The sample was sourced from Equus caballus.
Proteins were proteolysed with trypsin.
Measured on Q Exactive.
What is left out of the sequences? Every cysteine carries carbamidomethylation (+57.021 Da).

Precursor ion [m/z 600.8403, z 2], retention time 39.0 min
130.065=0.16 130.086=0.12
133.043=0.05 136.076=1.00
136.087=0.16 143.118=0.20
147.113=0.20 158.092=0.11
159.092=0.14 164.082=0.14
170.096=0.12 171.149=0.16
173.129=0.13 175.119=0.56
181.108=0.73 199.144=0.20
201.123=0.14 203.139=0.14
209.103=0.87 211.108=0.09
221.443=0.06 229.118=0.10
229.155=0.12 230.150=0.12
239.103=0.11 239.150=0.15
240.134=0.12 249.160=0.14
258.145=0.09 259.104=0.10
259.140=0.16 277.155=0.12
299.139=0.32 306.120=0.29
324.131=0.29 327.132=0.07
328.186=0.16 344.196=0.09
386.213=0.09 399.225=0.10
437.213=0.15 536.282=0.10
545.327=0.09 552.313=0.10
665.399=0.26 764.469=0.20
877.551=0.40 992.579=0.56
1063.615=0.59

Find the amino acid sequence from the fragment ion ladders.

Precursor neutral mass is 1199.666 Da (m/z 600.8403, charge state 2+).

With water plus a proton (19.018) as the starting point, the y ladder from the C-terminus reads:
y1 175.119: +156.101 = R
y? 552.313: +377.194 = residues left unassigned
y? 665.399: +113.086 = L/I
y? 764.469: +99.070 = V
y? 877.551: +113.082 = L/I
y? 992.579: +115.028 = D
y? 1063.615: +71.036 = A
Difference between MH+ and the last y ion: 137.06 = H

b ladder from the N-terminus, baseline proton = 1.007:
b2 209.103: +208.096 = tentatively A + H, order unknown
b3 324.131: +115.028 = D
b4 437.213: +113.082 = L/I
b5 536.282: +99.069 = V

These steps get as far as HADLVL[377.194]R, leaving the gaps open. L = Leu or Ile.

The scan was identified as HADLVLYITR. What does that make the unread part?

- YIT: calculated 377.195, observed 377.194
The whole peptide comes to 1199.666 Da, against 1199.666 measured.

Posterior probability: 99%
Peak labels: y_1 175.119 | y_4 552.313 | y_5 665.399 | y_6 764.469 | y_7 877.551 | y_8 992.579 | y_9 1063.615 | b_2 209.103 | b_3 324.131 | b_4 437.213 | b_5 536.282 | y_1-NH3 158.092 | y_2-NH3 259.140 | b_3-H2O 306.120 | a_2 181.108 | DL-CO internal 201.123 | DL internal 229.118 | LY-CO internal 249.160 | LY internal 277.155 | DLV internal 328.186 | ADLV internal 399.225 | imm. Y 136.076